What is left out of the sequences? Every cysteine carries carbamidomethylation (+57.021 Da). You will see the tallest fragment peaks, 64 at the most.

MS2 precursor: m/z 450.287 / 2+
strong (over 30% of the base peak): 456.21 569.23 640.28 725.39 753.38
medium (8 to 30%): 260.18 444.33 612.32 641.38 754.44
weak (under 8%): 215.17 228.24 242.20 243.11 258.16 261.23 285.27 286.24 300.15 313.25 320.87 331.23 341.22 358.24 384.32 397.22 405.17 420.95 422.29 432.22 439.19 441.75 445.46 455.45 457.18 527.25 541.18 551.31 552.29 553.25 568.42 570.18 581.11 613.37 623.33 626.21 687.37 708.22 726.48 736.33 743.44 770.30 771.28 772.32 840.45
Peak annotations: [(260.18, "y2"), (331.23, "y3"), (444.33, "y4"), (456.21, "b4"), (569.23, "b5"), (640.28, "b6"), (753.38, "b7"), (242.20, "y2-18"), (439.19, "b4-17"), (623.33, "b6-17"), (612.32, "a6"), (725.39, "a7 or y7-18"), (445.46, "y4 iso1"), (457.18, "b4 iso1"), (570.18, "b5 iso1"), (641.38, "b6 iso1"), (754.44, "b7 iso1")]
Rank 1: RALDIAIK, high
Mods: none | Formula: C40H74N12O11 | Calculated monoisotopic mass: 898.5600 Da | Observed mass: 898.559 Da

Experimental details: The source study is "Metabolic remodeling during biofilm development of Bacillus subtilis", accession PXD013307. The material is from Bacillus subtilis subsp. subtilis NCIB 3610 = ATCC 6051 = DSM 10. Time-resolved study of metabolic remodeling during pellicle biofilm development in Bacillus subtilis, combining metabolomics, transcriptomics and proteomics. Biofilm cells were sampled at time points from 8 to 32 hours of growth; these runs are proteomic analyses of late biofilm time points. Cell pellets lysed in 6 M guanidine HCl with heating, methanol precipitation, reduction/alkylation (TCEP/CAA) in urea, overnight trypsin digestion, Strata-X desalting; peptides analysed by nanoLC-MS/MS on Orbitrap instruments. The sample: strain: NCIB 3610; material: pellicle biofilm cells; time: 28 h. For digestion, trypsin was used. Fragmented by HCD. Fragment masses are of low resolution, good to about 0.5 m/z.